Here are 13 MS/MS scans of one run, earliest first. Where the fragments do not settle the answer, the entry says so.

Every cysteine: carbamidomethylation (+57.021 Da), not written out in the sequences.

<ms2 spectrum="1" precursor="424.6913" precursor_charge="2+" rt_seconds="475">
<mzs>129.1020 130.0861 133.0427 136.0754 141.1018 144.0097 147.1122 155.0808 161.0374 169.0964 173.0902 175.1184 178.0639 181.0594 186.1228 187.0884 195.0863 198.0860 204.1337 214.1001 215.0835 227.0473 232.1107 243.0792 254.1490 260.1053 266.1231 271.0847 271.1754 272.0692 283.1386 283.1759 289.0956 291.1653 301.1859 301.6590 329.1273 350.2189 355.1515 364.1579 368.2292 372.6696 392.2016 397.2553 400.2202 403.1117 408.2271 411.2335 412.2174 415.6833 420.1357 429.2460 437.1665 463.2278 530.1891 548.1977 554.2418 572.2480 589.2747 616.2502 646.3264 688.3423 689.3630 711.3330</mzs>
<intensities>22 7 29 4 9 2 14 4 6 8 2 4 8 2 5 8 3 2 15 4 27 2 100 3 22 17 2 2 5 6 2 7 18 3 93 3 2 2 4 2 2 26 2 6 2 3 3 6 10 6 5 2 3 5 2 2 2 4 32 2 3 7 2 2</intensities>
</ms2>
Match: CVCQPGK
Match confidence: 0.99
Modifications: only the fixed ones | Mass error: +0.0 ppm | Share of listed intensity explained: 66% | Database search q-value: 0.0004 | Specificity: one end was not made by the enzyme | Stretches of unproven order: none
Assignments: y1-H2O+ = 129.1020; y1-NH3+ = 130.0861; a1+ = 133.0427; y1+ = 147.1122; PG internal = 155.0808; y2-H2O+ = 186.1228; y2+ = 204.1337; a2+ = 232.1107; b2+ = 260.1053; QPG internal = 283.1386; y3-H2O+ = 283.1759; CQ internal = 289.0956; y3+ = 301.1859; y4-H2O+ = 411.2335; y4-NH3+ = 412.2174; parent-H2O++ = 415.6833; b3+ = 420.1357; y4+ = 429.2460; b4-H2O+ = 530.1891; b4+ = 548.1977; y5-NH3+ = 572.2480; y5+ = 589.2747; y6+ = 688.3423

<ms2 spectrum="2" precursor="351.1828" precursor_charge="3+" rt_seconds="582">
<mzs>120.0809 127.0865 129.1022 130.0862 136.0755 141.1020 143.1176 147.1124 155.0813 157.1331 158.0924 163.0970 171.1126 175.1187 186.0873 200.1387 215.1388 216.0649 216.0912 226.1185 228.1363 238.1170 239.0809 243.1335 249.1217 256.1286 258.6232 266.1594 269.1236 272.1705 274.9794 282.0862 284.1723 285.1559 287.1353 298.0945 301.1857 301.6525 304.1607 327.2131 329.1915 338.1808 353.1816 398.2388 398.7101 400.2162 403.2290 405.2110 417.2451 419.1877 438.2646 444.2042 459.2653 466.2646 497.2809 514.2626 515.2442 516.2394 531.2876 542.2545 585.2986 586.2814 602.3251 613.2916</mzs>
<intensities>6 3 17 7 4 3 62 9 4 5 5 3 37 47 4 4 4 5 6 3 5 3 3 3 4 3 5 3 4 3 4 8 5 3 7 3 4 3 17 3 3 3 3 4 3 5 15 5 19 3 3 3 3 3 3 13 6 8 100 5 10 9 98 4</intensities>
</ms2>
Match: PTGPLAACHK
Match confidence: 0.85
Modifications: only the fixed ones | Mass error: -1.4 ppm | Share of listed intensity explained: 17% | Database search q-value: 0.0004 | Specificity: one end was not made by the enzyme | Stretches of unproven order: P1-G3
Assignments: y1-H2O+ = 129.1022; y1-NH3+ = 130.0862; y1+ = 147.1124; a2+ = 171.1126; a3+ = 228.1363; b3-H2O+ = 238.1170; b3+ = 256.1286; y2-H2O+ = 266.1594; y2+ = 284.1723; b4+ = 353.1816; y7++ = 398.7101; y3+ = 444.2042; b5+ = 466.2646; y4+ = 515.2442; y5+ = 586.2814

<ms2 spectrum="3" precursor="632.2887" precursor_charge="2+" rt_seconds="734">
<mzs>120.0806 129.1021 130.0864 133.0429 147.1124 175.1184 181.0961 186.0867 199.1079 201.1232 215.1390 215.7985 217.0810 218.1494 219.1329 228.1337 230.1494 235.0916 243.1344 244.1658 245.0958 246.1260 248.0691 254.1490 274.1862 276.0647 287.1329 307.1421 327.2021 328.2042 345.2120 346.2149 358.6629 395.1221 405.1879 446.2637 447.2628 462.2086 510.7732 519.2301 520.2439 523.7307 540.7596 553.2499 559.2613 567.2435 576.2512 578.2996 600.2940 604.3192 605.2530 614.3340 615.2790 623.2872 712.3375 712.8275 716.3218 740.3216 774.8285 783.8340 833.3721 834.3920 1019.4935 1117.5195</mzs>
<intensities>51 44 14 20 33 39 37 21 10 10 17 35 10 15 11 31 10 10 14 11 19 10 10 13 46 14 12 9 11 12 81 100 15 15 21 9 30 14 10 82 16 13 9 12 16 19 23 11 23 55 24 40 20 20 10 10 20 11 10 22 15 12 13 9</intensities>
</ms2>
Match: MP[+15.9949]GQTKPLCDT
Match confidence: 0.45
Competing matches: M[+15.9949]PGQTKPLCDT 0.10
The peaks do not settle the modification site.
Assignments (best match): immonium C(cam) = 133.0429; y2-H2O+ = 217.0810; y2+ = 235.0916; b2+ = 245.0958; y6-NH3++ = 358.6629; y3+ = 395.1221; y5+ = 605.2530; parent-H2O++ = 623.2872; y6-NH3+ = 716.3218; y7+ = 834.3920; y9+ = 1019.4935

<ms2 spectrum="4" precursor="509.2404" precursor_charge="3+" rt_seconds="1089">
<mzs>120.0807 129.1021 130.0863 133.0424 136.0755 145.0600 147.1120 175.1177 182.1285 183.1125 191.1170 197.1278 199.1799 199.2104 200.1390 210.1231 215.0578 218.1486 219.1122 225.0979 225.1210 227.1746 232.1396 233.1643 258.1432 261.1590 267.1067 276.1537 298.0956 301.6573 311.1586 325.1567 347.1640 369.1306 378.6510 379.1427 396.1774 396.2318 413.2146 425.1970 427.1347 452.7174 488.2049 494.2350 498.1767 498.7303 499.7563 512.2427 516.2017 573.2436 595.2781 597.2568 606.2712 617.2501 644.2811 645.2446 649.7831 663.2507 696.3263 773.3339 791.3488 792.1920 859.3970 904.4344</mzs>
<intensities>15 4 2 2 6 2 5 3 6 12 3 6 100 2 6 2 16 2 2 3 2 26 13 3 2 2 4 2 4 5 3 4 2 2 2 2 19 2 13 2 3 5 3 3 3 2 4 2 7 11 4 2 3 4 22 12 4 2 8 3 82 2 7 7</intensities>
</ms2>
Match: QVSGASHYTTFDGR
Match confidence: 0.99
Modifications: none | Mass error: +2.4 ppm | Share of listed intensity explained: 17% | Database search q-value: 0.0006 | Protein match: Mucin-2 (Fcgbpl1, E9PVG8) | Protein positions: 835-848 | Specificity: one end was not made by the enzyme | Stretches of unproven order: Q1-V2, G4-S6
Assignments: immonium F = 120.0807; immonium Y = 136.0755; y1+ = 175.1177; a2+ = 200.1390; b2-H2O+ = 210.1231; y2+ = 232.1396; b7-H2O++ = 325.1567; y3+ = 347.1640; y4+ = 494.2350; y8++ = 498.7303; b6-H2O+ = 512.2427; y5+ = 595.2781; y11-H2O++ = 597.2568; y11++ = 606.2712; y12++ = 649.7831; y6+ = 696.3263; y7+ = 859.3970

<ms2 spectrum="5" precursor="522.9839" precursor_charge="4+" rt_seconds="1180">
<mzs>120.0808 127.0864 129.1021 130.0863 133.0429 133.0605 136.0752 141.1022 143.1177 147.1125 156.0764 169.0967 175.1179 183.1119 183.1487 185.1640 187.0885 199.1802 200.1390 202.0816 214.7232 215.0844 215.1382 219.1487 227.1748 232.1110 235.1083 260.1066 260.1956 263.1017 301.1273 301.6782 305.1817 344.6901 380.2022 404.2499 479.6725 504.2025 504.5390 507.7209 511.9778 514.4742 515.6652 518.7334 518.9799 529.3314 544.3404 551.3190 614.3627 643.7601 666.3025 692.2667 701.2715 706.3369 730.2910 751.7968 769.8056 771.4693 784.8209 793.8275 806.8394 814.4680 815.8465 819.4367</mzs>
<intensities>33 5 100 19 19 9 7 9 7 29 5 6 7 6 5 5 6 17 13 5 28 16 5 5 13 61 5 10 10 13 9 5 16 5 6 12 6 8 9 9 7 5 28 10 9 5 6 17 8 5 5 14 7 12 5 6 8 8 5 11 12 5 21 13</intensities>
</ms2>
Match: CVAKPGESCSTVSHFVGTK with a calcium ion in place of two protons (+37.947 Da) (unlocalised)
Match confidence: 0.40
Assignments: immonium F = 120.0808; y1-H2O+ = 129.1021; y1-NH3+ = 130.0863; a1+ = 133.0429; y1+ = 147.1125; a2+ = 232.1110; b2+ = 260.1066; y3+ = 305.1817; y6++ = 344.6901; y4+ = 404.2499; y5+ = 551.3190; b13-H2O++ = 692.2667; b13++ = 701.2715; y13-NH3++ = 730.2910; b14++ = 769.8056; y15-H2O++ = 806.8394; y15++ = 815.8465

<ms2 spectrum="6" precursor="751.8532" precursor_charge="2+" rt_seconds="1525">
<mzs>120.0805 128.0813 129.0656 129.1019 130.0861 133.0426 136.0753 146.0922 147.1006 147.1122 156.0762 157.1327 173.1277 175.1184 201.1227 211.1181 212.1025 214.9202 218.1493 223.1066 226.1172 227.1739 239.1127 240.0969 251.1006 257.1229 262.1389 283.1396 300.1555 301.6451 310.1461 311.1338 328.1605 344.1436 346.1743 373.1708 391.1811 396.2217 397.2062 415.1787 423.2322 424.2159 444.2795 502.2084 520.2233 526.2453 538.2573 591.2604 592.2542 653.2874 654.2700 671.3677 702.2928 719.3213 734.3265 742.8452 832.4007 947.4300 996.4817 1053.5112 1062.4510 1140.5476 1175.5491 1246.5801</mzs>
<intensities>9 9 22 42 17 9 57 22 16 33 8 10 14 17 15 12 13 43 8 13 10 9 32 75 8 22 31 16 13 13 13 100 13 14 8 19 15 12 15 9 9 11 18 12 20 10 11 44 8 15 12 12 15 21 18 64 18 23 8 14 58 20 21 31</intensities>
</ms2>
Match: QQALDDLQAEEDK
Match confidence: 0.99
Modifications: none | Mass error: +1.5 ppm | Share of listed intensity explained: 63% | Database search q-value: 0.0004 | Specificity: one end was not made by the enzyme | Stretches of unproven order: none
Assignments: y1-H2O+ = 129.1019; y1-NH3+ = 130.0861; y1+ = 147.1122; b2-H2O+ = 239.1127; b2-NH3+ = 240.0969; b2+ = 257.1229; y2+ = 262.1389; ALD internal = 300.1555; b3-H2O+ = 310.1461; b3-NH3+ = 311.1338; b3+ = 328.1605; LDD internal = 344.1436; y3-H2O+ = 373.1708; y3+ = 391.1811; ALDD internal = 415.1787; b4-H2O+ = 423.2322; b4-NH3+ = 424.2159; y4-H2O+ = 502.2084; y4+ = 520.2233; b5-H2O+ = 538.2573; y5+ = 591.2604; b6-H2O+ = 653.2874; b6-NH3+ = 654.2700; y6-NH3+ = 702.2928; y6+ = 719.3213; parent-H2O++ = 742.8452; y7+ = 832.4007; y8+ = 947.4300; y9+ = 1062.4510; y10+ = 1175.5491; y11+ = 1246.5801

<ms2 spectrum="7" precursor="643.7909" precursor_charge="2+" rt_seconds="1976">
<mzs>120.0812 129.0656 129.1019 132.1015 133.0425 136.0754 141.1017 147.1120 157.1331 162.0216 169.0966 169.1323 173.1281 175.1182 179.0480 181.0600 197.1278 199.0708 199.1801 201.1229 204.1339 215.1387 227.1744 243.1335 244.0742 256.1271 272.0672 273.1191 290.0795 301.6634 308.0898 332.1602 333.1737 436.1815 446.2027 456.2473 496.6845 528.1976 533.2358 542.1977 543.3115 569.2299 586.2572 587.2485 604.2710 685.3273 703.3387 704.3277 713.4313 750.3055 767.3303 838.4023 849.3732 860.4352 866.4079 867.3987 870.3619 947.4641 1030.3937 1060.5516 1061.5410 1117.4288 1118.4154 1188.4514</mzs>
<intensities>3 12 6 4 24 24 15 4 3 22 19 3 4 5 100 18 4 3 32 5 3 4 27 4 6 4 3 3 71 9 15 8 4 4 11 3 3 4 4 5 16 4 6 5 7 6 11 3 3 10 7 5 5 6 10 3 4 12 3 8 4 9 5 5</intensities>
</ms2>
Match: VPAYNSAYIEC
Match confidence: 0.99
Modifications: only the fixed ones | Mass error: +1.8 ppm | Share of listed intensity explained: 47% | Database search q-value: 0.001 | Protein match: Mucin-2 (Fcgbpl1, E9PVG8) | Protein positions: 663-673 | Specificity: one end was not made by the enzyme | Stretches of unproven order: V1-P2, A3-A7
Assignments: immonium C(cam) = 133.0425; immonium Y = 136.0754; a2+ = 169.1323; y1+ = 179.0480; b2+ = 197.1278; NSA internal = 273.1191; y2-H2O+ = 290.0795; y2+ = 308.0898; PAY internal = 332.1602; AYNS internal = 436.1815; PAYN internal = 446.2027; PAYNS internal = 533.2358; PAYNSA internal = 604.2710; b7-H2O+ = 685.3273; b7+ = 703.3387; a8+ = 838.4023; b8-NH3+ = 849.3732; b8+ = 866.4079

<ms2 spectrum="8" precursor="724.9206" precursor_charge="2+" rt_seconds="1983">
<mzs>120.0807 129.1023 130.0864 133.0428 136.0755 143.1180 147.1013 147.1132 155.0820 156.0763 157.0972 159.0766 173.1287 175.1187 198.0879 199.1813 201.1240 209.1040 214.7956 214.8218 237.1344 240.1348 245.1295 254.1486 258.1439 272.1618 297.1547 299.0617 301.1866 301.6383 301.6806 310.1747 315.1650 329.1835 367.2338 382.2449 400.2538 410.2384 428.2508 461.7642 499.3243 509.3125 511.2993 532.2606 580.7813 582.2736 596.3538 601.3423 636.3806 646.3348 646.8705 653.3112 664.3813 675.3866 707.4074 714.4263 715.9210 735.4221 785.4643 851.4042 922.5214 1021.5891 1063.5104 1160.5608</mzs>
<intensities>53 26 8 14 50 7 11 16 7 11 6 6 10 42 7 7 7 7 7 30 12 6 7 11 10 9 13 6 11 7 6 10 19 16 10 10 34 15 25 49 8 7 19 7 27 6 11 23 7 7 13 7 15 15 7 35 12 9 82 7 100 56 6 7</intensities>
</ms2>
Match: VGTGIVHAINNVVR
Match confidence: 0.99
Modifications: none | Mass error: +0.5 ppm | Share of listed intensity explained: 64% | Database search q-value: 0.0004 | Protein match: Collagen alpha-2(VI) chain (Col6a2, Q02788) | Protein positions: 932-945 | Specificity: one end was not made by the enzyme | Stretches of unproven order: N10-V13
Assignments: a2+ = 129.1023; b2+ = 157.0972; GT internal = 159.0766; y1+ = 175.1187; HA internal = 209.1040; VH internal = 237.1344; b3-H2O+ = 240.1348; TGI-H2O internal = 254.1486; b3+ = 258.1439; TGI internal = 272.1618; b4-H2O+ = 297.1547; b4+ = 315.1650; GTGI internal = 329.1835; a5+ = 400.2538; b5-H2O+ = 410.2384; b5+ = 428.2508; y8++ = 461.7642; b6-H2O+ = 509.3125; y9++ = 511.2993; y11++ = 596.3538; y5+ = 601.3423; a7+ = 636.3806; y12++ = 646.8705; b7+ = 664.3813; y13++ = 675.3866; y6+ = 714.4263; parent-H2O++ = 715.9210; b8+ = 735.4221; y7+ = 785.4643; y8+ = 922.5214; y9+ = 1021.5891

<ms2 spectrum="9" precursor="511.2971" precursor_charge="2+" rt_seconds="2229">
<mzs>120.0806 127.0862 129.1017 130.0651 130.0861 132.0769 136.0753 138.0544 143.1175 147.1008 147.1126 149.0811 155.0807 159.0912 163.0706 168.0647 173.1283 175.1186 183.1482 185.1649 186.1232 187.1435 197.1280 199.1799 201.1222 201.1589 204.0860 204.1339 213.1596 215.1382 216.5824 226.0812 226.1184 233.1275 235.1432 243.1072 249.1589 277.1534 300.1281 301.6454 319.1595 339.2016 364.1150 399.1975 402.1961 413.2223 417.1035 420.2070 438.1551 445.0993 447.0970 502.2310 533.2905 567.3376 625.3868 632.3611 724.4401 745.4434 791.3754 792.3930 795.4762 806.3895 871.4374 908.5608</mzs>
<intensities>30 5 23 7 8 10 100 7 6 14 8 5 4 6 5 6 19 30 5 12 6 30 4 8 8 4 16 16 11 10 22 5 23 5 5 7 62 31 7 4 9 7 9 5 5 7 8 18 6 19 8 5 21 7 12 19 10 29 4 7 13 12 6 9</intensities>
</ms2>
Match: YLIVLTDGK
Match confidence: 0.90
Modifications: none | Mass error: -5.8 ppm | Share of listed intensity explained: 42% | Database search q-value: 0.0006 | Protein match: Collagen alpha-5(VI) chain (Col6a5, A6H584) | Protein positions: 578-586 | Specificity: one end was not made by the enzyme | Stretches of unproven order: Y1-L2
Assignments: y1-H2O+ = 129.1017; y1-NH3+ = 130.0861; immonium Y = 136.0753; y1+ = 147.1126; y2-H2O+ = 186.1232; y2+ = 204.1339; a2+ = 249.1589; b2+ = 277.1534; y3+ = 319.1595; y4-H2O+ = 402.1961; y4+ = 420.2070; y5+ = 533.2905; y6+ = 632.3611; y7+ = 745.4434

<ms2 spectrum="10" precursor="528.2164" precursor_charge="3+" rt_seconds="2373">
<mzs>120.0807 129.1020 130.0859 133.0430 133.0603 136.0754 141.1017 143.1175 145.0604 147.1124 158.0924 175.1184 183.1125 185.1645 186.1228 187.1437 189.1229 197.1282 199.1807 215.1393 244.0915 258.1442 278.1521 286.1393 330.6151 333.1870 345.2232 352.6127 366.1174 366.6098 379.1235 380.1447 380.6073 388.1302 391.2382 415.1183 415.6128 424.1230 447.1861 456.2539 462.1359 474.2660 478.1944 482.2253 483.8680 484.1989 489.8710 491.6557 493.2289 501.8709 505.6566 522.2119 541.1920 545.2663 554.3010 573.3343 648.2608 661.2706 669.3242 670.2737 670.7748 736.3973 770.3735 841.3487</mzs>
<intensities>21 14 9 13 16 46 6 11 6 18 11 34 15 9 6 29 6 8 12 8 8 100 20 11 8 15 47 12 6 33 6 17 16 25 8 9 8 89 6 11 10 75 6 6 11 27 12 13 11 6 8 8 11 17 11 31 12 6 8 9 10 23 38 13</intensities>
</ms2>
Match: DQGTYEDYVEGLR with a calcium ion in place of two protons (+37.947 Da); the site is not settled
Match confidence: 0.90
Protein match: Myosin light polypeptide 6 (Myl6, Q60605) | Protein positions: 82-94
Assignments: immonium Y = 136.0754; y1-NH3+ = 158.0924; y1+ = 175.1184; b2+ = 244.0915; VEG internal = 286.1393; y3+ = 345.2232; y11+++ = 447.1861; y4-H2O+ = 456.2539; y4+ = 474.2660; y12+++ = 489.8710; parent-H2O+++ = 522.2119; y5+ = 573.3343; y11-H2O++ = 661.2706; y11++ = 670.2737; y11++ isotope = 670.7748; y6+ = 736.3973

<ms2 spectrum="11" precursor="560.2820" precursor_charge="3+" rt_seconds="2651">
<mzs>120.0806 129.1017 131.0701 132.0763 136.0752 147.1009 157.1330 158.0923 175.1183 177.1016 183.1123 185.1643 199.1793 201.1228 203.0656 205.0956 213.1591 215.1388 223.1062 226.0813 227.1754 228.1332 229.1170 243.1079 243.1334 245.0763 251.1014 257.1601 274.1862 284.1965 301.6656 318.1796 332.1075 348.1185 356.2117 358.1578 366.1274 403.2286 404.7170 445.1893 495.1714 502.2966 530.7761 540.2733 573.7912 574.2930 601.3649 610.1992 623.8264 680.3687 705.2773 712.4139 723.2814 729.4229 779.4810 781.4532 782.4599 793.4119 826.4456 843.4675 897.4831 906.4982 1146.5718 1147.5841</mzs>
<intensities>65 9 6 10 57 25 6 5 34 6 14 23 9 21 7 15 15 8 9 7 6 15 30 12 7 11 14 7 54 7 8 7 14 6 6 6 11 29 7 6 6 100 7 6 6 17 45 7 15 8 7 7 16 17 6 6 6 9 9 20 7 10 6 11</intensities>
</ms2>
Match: LDYSDEINQVVEVR
Match confidence: 0.99
Modifications: none | Mass error: +1.9 ppm | Share of listed intensity explained: 60% | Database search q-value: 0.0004 | Protein match: Pregnancy zone protein (Pzp, Q61838) | Protein positions: 727-740 | Specificity: one end was not made by the enzyme | Stretches of unproven order: L1-D2, Y3-E6
Assignments: immonium Y = 136.0752; y1-NH3+ = 158.0923; y1+ = 175.1183; a2+ = 201.1228; SD internal = 203.0656; EI-CO internal = 215.1388; YS-CO internal = 223.1062; IN internal = 228.1332; b2+ = 229.1170; NQ internal = 243.1079; EI internal = 243.1334; DE internal = 245.0763; YS internal = 251.1014; y2-NH3+ = 257.1601; y2+ = 274.1862; SDE internal = 332.1075; DYS-H2O internal = 348.1185; y6-H2O++ = 356.2117; DEI internal = 358.1578; DYS internal = 366.1274; y3+ = 403.2286; SDEI internal = 445.1893; YSDE internal = 495.1714; y4+ = 502.2966; y5+ = 601.3649; b6+ = 723.2814; y6+ = 729.4229; y7-NH3+ = 826.4456; y7+ = 843.4675

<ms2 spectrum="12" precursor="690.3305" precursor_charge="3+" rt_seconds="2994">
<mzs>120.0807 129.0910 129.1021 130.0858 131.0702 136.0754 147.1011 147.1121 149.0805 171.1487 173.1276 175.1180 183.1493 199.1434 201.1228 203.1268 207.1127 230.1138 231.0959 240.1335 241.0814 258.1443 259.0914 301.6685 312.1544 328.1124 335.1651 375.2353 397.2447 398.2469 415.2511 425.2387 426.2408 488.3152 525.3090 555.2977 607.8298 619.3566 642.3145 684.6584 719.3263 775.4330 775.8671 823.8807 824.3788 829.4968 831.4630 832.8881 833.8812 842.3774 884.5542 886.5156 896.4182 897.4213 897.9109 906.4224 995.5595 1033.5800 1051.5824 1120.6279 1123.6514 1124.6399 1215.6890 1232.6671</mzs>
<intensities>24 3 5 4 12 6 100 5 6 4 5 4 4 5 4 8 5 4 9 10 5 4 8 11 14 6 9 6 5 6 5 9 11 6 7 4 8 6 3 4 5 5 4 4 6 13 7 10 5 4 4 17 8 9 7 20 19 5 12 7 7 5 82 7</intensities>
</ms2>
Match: GSIFNLGSHVLSLEQGNMK with a calcium ion in place of two protons (+37.947 Da) (unlocalised)
Match confidence: 0.40
Assignments: immonium F = 120.0807; y1-H2O+ = 129.1021; y1-NH3+ = 130.0858; y1+ = 147.1121; b3-H2O+ = 240.1335; b3+ = 258.1443; y17+++ = 642.3145; parent-NH3+++ = 684.6584; y13++ = 719.3263; y14++ = 775.8671; y15-H2O++ = 823.8807; y15-NH3++ = 824.3788; y15++ = 832.8881; b17++ = 896.4182; y16-H2O++ = 897.4213; y16-NH3++ = 897.9109; y16++ = 906.4224

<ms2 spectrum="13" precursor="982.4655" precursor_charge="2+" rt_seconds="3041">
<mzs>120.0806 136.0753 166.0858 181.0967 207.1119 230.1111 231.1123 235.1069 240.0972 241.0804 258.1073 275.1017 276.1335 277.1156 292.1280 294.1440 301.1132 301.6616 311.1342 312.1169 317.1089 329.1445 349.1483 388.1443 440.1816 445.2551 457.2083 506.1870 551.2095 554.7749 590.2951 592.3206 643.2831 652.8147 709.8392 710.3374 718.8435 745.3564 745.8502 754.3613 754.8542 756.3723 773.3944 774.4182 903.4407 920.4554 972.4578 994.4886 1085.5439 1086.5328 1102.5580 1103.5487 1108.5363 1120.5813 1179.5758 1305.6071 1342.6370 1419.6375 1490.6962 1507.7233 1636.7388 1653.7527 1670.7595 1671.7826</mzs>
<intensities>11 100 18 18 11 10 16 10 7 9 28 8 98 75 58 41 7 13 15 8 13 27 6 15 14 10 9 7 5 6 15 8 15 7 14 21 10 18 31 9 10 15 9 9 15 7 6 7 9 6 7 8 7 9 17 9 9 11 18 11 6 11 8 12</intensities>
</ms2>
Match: QEAPPHIFSISDNAYQF
Match confidence: 0.99
Modifications: none | Mass error: +2.7 ppm | Share of listed intensity explained: 82% | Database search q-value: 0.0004 | Specificity: one end was not made by the enzyme | Stretches of unproven order: Q1-E2, P4-I7, S9-I10, S11-N13
Assignments: immonium F = 120.0806; immonium Y = 136.0753; y1+ = 166.0858; FS-CO internal = 207.1119; a2+ = 230.1111; FS internal = 235.1069; b2-H2O+ = 240.0972; b2-NH3+ = 241.0804; b2+ = 258.1073; y2-H2O+ = 276.1335; y2-NH3+ = 277.1156; YQ internal = 292.1280; y2+ = 294.1440; DNA internal = 301.1132; b3-H2O+ = 311.1342; b3-NH3+ = 312.1169; SDN internal = 317.1089; b3+ = 329.1445; NAY internal = 349.1483; SDNA internal = 388.1443; y3-NH3+ = 440.1816; PPHI internal = 445.2551; y3+ = 457.2083; PPHIF internal = 592.3206; b6-NH3+ = 643.2831; b12-H2O++ = 652.8147; b13-H2O++ = 709.8392; b13-NH3++ = 710.3374; b13++ = 718.8435; b14-H2O++ = 745.3564; b14-NH3++ = 745.8502; b14++ = 754.3613; b7-NH3+ = 756.3723; b7+ = 773.3944; b8-NH3+ = 903.4407; b8+ = 920.4554; b10-H2O+ = 1102.5580; b10-NH3+ = 1103.5487; b10+ = 1120.5813; b12-NH3+ = 1305.6071; b13-NH3+ = 1419.6375; b14-NH3+ = 1490.6962; b14+ = 1507.7233; b15-NH3+ = 1653.7527; b15+ = 1670.7595

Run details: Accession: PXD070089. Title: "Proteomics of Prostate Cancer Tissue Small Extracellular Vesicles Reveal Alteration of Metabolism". The sample derives from Mus musculus. The study compares the proteome of small extracellular vesicles isolated from orthotopic prostate tumours in nude mice with those from normal prostate tissue, to find metabolic changes linked to prostate cancer. Tumours came from implanted luciferase-labelled prostate cancer cells, and tissues were harvested after four weeks. The sample: material: prostate tissue small extracellular vesicles; extract: ultracentrifugation with iodixanol density cushion. Enzymatic digestion was performed using trypsin. Fragmentation by HCD; spectra measured on Q Exactive HF.